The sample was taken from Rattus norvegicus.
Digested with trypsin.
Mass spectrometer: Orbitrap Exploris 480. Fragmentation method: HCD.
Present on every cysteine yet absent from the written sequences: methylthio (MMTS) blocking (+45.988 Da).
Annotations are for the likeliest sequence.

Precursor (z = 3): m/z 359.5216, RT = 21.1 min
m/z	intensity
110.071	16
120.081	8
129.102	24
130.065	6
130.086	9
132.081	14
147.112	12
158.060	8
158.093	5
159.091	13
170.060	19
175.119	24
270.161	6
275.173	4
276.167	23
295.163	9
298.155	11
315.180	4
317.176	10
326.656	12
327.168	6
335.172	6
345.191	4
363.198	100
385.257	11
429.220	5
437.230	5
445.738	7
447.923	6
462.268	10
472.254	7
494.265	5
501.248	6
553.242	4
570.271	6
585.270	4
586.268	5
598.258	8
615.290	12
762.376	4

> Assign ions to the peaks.
175.119,y1
276.167,y2
363.198,y3
462.268,y4
762.376,y7
445.738,y8^2
315.180,b2
158.093,b2^2
501.248,b4
615.290,b5
345.191,y3-H2O
437.230,y8-NH3^2
298.155,b2-NH3
598.258,b5-NH3
159.091,imm W

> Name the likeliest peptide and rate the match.
WKGENVSTR (firm, 99%)

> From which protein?
Long-chain fatty acid transport protein 5 (Slc27a5, Q9ES38), residues 557 to 565.

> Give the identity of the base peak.
At m/z 363.198: y3, corresponding to the last 3 residues (STR), charge 1+.

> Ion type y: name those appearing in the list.
y1, y2, y3, y4, y7 and y8.